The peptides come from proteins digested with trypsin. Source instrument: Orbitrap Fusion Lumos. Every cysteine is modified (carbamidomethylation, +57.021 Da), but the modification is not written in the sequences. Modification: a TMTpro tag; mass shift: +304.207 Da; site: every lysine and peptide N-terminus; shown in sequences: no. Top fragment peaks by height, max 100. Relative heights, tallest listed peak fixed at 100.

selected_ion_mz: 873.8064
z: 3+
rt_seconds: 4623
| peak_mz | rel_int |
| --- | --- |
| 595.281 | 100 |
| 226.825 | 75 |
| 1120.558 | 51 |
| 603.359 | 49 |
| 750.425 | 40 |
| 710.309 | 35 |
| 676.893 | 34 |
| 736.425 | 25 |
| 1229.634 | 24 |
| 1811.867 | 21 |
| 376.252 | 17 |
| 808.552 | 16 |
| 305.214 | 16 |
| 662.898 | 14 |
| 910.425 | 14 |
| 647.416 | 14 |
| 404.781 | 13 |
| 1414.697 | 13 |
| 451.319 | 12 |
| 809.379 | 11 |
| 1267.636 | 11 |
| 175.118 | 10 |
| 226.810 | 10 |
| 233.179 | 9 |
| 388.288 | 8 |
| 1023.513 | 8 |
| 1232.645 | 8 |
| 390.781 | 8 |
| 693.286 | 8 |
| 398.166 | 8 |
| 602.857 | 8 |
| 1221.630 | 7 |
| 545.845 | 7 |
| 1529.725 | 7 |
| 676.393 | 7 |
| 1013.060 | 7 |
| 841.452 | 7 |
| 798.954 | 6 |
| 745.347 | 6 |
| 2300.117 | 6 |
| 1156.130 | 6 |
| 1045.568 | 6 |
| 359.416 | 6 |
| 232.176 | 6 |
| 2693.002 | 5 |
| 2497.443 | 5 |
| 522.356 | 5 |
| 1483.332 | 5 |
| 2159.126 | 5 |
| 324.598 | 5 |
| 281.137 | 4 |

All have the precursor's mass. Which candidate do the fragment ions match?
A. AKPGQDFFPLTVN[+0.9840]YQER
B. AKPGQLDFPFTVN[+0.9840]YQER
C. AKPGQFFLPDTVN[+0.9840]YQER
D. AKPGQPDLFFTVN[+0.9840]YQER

Answer: A

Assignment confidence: 0.98
Assignments:
175.118 → y1
305.214 → cleaved tag
376.252 → b1
398.166 → int. PGQD
404.781 → b2^2
545.845 → b5^2
595.281 → y4
603.359 → b6^2
676.893 → b7^2
693.286 → y5-NH3
710.309 → y5
750.425 → b8^2
798.954 → b9^2
808.552 → b2
809.379 → y6
910.425 → y7
1013.060 → b13^2
1023.513 → y8
1120.558 → y9
1267.636 → y10
1414.697 → y11
1529.725 → y12
1811.867 → y15